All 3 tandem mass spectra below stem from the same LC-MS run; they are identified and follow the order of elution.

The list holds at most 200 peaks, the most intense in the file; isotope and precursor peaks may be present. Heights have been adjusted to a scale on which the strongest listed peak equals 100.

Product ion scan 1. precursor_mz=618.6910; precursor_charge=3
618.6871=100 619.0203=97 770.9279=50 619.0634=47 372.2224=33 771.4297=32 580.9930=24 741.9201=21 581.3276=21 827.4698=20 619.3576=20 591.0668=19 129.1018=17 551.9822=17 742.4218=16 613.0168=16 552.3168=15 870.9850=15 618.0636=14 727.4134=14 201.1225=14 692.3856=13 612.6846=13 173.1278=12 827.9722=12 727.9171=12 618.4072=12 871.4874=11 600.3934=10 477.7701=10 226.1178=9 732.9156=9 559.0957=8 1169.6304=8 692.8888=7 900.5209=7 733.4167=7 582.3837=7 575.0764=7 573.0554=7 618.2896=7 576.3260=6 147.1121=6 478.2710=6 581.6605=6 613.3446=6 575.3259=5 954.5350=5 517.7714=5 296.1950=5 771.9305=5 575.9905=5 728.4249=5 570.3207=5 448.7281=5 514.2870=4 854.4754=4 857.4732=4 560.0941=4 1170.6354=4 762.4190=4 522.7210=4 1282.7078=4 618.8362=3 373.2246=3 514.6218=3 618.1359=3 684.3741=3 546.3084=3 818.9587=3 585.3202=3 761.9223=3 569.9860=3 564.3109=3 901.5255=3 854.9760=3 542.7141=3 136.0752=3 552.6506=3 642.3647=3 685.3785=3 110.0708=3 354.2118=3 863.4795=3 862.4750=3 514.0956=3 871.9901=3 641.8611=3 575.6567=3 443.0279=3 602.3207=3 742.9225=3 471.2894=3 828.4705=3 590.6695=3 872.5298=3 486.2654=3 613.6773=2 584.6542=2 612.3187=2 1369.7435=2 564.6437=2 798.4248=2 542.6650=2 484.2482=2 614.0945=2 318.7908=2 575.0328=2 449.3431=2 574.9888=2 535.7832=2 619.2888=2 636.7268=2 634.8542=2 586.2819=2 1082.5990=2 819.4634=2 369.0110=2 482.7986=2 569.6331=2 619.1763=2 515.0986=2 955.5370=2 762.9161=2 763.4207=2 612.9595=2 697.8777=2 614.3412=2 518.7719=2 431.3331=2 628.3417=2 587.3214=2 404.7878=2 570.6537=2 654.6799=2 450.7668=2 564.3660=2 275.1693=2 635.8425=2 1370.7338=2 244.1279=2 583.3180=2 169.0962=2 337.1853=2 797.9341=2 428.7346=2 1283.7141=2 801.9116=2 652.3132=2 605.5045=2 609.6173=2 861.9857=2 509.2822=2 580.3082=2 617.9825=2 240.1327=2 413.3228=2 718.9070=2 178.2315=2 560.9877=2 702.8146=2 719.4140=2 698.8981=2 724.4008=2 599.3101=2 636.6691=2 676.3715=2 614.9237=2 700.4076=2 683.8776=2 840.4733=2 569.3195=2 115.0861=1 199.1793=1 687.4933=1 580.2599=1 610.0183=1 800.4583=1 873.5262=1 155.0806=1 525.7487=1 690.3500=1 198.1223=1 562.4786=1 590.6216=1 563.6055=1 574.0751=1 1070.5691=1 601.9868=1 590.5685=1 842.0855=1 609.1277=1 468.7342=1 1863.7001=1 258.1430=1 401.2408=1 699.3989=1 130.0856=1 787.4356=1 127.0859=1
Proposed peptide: LSISGKRSAPGGGSKVPQK
Posterior probability: 99%
Precursor mass error: +1.5 ppm; Intensity explained: 65%; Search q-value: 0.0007
Peak annotations: 127.0859 int. PG-CO | 129.1018 y1-H2O | 130.0856 y1-NH3 | 147.1121 y1 | 155.0806 int. PG | 169.0962 int. AP | 173.1278 a2 | 198.1223 int. PQ-CO | 201.1225 b2 | 226.1178 int. PQ | 258.1430 y2-NH3 | 275.1693 y2 | 296.1950 b3-H2O | 354.2118 y3-H2O | 372.2224 y3 | 373.2246 y3 13C | 401.2408 b4 | 450.7668 b9 2+ | 471.2894 y4 | 477.7701 y10 2+ | 478.2710 y10 2+ 13C | 484.2482 int. PGGGSK | 514.2870 y16 3+ | 514.6218 y16 3+ 13C | 551.9822 y17 3+ | 552.3168 y17 3+ 13C | 552.6506 y17 3+ 13C2 | 580.9930 y18 3+ | 581.3276 y18 3+ 13C | 581.6605 y18 3+ 13C2 | 612.6846 prec-H2O 3+ | 613.0168 prec-NH3 3+ | 618.6871 prec 3+ | 619.0203 prec 3+ 13C | 628.3417 b14 2+ | 634.8542 y13 2+ | 683.8776 b15-NH3 2+ | 692.3856 b15 2+ | 692.8888 b15 2+ 13C | 698.8981 y14 2+ | 699.3989 y14 2+ 13C | 727.4134 y15 2+ | 727.9171 y15 2+ 13C | 728.4249 y15 2+ 13C2 | 732.9156 b16-H2O 2+ | 733.4167 b16-H2O 2+ 13C | 741.9201 b16 2+ | 742.4218 b16 2+ 13C | 742.9225 b16 2+ 13C2 | 761.9223 y16-H2O 2+ | 762.4190 y16-NH3 2+ | 762.9161 y16-NH3 2+ 13C | 763.4207 y16-NH3 2+ 13C2 | 770.9279 y16 2+ | 771.4297 y16 2+ 13C | 771.9305 y16 2+ 13C2 | 800.4583 y8 | 818.9587 y17-NH3 2+ | 819.4634 y17-NH3 2+ 13C | 827.4698 y17 2+ | 827.9722 y17 2+ 13C | 828.4705 y17 2+ 13C2 | 854.4754 b18 2+ | 854.9760 b18 2+ 13C | 857.4732 y9 | 861.9857 y18-H2O 2+ | 862.4750 y18-NH3 2+ | 870.9850 y18 2+ | 871.4874 y18 2+ 13C | 871.9901 y18 2+ 13C2 | 872.5298 a9 | 873.5262 a9 13C | 900.5209 b9 | 901.5255 b9 13C | 954.5350 y10 | 955.5370 y10 13C

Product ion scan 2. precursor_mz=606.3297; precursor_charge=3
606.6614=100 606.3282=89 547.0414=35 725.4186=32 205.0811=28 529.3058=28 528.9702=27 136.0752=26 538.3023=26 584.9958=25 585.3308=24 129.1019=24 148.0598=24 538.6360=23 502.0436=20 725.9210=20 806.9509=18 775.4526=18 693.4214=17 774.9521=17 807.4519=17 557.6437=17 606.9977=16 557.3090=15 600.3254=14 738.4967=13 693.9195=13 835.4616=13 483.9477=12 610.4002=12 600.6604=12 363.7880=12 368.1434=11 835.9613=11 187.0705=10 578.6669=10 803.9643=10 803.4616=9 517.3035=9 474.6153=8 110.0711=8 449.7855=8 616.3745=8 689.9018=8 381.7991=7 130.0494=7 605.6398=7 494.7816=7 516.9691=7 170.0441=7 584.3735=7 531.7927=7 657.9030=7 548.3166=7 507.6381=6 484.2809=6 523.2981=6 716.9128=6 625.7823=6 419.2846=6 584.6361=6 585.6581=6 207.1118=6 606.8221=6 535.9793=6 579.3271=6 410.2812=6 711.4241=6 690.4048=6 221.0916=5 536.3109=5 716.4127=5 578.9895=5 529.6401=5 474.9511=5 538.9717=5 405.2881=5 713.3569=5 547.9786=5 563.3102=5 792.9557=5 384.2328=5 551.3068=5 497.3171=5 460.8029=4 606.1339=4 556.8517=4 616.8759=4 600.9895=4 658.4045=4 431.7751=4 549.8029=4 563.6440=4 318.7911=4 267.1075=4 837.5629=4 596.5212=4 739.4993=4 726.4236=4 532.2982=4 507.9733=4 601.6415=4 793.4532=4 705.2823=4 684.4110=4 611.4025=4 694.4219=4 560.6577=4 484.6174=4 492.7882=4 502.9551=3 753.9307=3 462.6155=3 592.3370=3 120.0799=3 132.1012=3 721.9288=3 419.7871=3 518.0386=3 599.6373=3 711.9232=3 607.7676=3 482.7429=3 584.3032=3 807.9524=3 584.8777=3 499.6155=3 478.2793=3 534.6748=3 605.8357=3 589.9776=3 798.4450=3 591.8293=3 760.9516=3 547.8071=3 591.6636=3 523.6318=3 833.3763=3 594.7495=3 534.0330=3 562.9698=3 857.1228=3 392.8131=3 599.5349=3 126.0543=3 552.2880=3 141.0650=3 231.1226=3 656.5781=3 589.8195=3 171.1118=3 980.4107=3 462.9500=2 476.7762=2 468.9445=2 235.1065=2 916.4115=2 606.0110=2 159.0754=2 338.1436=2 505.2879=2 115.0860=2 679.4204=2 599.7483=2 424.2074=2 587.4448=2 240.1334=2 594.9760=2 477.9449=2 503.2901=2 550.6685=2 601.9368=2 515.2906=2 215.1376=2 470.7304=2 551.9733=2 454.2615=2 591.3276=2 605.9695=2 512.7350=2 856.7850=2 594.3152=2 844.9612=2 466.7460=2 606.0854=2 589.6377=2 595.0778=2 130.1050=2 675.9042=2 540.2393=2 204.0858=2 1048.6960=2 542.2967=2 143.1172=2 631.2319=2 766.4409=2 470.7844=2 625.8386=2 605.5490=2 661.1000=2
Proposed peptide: INRIIKVM[Oxidation]KHEAYGE
Posterior probability: 99%
Precursor mass error: +0.4 ppm; Intensity explained: 43%; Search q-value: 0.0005
Peak annotations: 110.0711 immonium H | 130.0494 y1-H2O | 136.0752 immonium Y | 148.0598 y1 | 187.0705 y2-H2O | 205.0811 y2 | 338.1436 int. HEA | 368.1434 y3 | 384.2328 b3 | 410.2812 b7-H2O 2+ | 419.2846 b7 2+ | 419.7871 b7 2+ 13C | 497.3171 b4 | 540.2393 y9 2+ | 556.8517 b9 2+ | 584.9958 prec-CH4SO 3+ | 585.3308 prec-CH4SO 3+ 13C | 600.3254 prec-H2O 3+ | 600.6604 prec-H2O 3+ 13C | 600.9895 prec-H2O 3+ 13C2 | 606.3282 prec 3+ | 606.6614 prec 3+ 13C | 606.9977 prec 3+ 13C2 | 610.4002 b5 | 611.4025 b5 13C | 616.3745 b10-H2O 2+ | 616.8759 b10-H2O 2+ 13C | 689.9018 b11 2+ | 690.4048 b11 2+ 13C | 705.2823 y6 | 716.4127 b12-H2O 2+ | 716.9128 b12-H2O 2+ 13C | 725.4186 b12 2+ | 725.9210 b12 2+ 13C | 726.4236 b12 2+ 13C2 | 738.4967 b6 | 739.4993 b6 13C | 806.9509 b13 2+ | 807.4519 b13 2+ 13C | 807.9524 b13 2+ 13C2 | 833.3763 y7 | 835.4616 b14 2+ | 835.9613 b14 2+ 13C | 837.5629 b7 | 916.4115 y8-CH4SO | 980.4107 y8 | 1048.6960 b9-CH4SO

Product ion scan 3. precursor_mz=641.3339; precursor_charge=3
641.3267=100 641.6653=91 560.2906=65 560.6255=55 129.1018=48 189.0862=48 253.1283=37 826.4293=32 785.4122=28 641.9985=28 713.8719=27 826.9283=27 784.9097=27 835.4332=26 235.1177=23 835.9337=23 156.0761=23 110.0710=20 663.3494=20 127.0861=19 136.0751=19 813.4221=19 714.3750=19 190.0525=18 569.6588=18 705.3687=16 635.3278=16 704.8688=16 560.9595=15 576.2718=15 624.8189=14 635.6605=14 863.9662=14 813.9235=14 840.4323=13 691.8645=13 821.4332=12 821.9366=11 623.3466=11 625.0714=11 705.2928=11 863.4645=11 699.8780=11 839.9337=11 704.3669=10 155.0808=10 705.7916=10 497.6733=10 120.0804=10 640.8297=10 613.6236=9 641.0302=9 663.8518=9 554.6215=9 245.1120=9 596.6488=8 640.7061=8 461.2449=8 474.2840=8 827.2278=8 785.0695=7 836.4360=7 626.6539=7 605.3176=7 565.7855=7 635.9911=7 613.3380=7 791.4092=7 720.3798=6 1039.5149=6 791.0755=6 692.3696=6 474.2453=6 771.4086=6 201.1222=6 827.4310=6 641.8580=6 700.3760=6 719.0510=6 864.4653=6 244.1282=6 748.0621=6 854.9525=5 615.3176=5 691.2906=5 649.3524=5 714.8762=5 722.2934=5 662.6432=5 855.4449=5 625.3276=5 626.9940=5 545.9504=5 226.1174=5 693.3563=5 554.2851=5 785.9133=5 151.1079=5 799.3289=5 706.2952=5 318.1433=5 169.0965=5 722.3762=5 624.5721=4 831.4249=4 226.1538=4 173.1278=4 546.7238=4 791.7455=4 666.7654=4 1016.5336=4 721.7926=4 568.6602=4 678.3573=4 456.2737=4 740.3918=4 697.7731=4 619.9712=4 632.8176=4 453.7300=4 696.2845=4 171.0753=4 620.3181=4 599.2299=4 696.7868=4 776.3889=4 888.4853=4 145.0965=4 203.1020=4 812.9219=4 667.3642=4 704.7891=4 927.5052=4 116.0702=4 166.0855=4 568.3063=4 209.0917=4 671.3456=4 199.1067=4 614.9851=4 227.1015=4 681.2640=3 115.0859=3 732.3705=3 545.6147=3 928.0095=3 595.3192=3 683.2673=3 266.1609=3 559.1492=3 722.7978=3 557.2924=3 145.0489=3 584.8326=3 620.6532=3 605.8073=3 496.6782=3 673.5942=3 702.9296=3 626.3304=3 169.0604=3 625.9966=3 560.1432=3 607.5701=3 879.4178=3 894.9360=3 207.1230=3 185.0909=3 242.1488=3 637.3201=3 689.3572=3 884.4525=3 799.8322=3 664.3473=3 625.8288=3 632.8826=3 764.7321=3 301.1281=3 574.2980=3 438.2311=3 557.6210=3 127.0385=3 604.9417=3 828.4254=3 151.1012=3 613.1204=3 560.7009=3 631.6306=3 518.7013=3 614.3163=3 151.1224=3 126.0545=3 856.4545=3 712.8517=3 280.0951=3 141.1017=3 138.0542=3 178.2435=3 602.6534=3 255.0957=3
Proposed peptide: KDPANRRYEVPLETPH
Posterior probability: 99%
Precursor mass error: -0.4 ppm; Intensity explained: 30%; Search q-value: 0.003
Peak annotations: 110.0710 immonium H | 136.0751 immonium Y | 156.0761 y1 | 226.1174 b2-H2O | 227.1015 b2-NH3 | 235.1177 y2-H2O | 244.1282 b2 | 253.1283 y2 | 560.2906 y14 3+ | 560.6255 y14 3+ 13C | 560.9595 y14 3+ 13C2 | 565.7855 b9 2+ | 615.3176 b10 2+ | 635.3278 prec-H2O 3+ | 635.6605 prec-H2O 3+ 13C | 635.9911 prec-H2O 3+ 13C2 | 693.3563 y6 | 776.3889 b13-NH3 2+ | 784.9097 b13 2+ | 785.4122 b13 2+ 13C | 785.9133 b13 2+ 13C2 | 821.4332 b7-NH3 | 826.4293 b14-H2O 2+ | 826.9283 b14-H2O 2+ 13C | 827.4310 b14-H2O 2+ 13C2 | 831.4249 y14-NH3 2+ | 835.4332 b14 2+ | 835.9337 b14 2+ 13C | 836.4360 b14 2+ 13C2 | 839.9337 y14 2+ | 840.4323 y14 2+ 13C

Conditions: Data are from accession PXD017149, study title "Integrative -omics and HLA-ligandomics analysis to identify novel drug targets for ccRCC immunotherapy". The sample analysed here came from Homo sapiens. HLA class I (W6/32) and class II (Tü39, L243) peptide complexes immunoaffinity purified from tissue; peptides analysed by reversed-phase nanoLC-MS/MS on LTQ Orbitrap, five technical replicates per sample; Proteome Discoverer search, unspecific cleavage, 5% FDR. Conditions of this sample: material: tumor tissue; clinical group: clear cell renal cell carcinoma; extract: HLA class II peptides (Tü39 and L243 immunoprecipitation). Which protease was used? None; the peptides were measured undigested. For these measurements the instrument was LTQ Orbitrap and fragmentation was done by HCD.